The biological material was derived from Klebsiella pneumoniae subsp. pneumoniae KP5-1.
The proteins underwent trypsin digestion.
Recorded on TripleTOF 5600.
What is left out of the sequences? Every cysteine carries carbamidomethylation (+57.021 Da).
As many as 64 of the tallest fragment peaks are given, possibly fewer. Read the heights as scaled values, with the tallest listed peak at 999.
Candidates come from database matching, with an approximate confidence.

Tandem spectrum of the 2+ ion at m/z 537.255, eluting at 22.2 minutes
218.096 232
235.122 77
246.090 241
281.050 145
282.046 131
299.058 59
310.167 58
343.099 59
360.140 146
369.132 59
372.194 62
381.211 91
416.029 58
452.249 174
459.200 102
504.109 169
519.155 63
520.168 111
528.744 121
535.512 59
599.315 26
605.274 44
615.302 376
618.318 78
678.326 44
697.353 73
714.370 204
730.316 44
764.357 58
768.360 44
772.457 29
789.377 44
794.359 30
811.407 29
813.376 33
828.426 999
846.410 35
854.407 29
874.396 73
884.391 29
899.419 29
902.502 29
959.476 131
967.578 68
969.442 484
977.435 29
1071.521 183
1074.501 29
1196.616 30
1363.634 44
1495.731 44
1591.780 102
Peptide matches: {"NMNVYAAYK": "99%"}
Theoretical neutral mass: 1072.5012 Da
Intensity explained: 54%
Cleavages seen: 7 of 8
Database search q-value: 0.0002
Observed mass: 1072.495 Da
Stretches of unproven order: Y8-K9
Ions assigned: 218.096 a2+ | 246.090 b2+ | 310.167 y2+ | 343.099 b3-NH3+ | 360.140 b3+ | 381.211 y3+ | 452.249 y4+ | 459.200 b4+ | 528.744 precursor-NH3++ | 615.302 y5+ | 697.353 y6-NH3+ | 714.370 y6+ | 764.357 b7+ | 811.407 y7-NH3+ | 828.426 y7+ | 959.476 y8+